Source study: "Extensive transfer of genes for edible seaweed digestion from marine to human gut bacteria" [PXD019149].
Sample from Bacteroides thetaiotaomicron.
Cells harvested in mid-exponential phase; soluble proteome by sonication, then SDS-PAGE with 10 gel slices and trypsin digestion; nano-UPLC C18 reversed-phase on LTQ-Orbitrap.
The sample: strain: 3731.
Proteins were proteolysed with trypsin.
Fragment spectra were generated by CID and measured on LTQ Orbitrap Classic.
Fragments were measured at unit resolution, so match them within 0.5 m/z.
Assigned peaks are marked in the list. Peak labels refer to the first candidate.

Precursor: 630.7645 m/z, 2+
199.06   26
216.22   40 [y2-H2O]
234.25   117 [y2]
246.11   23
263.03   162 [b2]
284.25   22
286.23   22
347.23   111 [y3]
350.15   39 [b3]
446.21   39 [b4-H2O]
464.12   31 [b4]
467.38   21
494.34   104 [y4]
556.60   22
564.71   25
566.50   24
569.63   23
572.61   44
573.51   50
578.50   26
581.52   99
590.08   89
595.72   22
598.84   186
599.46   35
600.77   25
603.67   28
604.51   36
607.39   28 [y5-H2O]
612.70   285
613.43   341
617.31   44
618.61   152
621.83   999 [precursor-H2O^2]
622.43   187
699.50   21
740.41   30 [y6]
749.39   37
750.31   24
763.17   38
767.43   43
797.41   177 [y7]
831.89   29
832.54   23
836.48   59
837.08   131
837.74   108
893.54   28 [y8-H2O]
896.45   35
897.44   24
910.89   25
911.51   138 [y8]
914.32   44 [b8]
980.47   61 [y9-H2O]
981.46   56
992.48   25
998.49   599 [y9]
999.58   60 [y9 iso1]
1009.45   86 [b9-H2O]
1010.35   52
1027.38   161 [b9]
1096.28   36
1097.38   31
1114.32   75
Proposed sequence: DM[+15.9949]SNGDMFLSK (99%)
Modified residues: oxidation on M2; Molecular formula: C51H81N13O20S2; Theoretical neutral mass: 1259.5162 Da; Cleavages seen: 7 of 10; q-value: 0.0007; Protein: Large ribosomal subunit protein bL31B (rpmE2, Q8A733); Position in protein: 17-27; Stretches of unproven order: D1-M2, D6-M7, S10-K11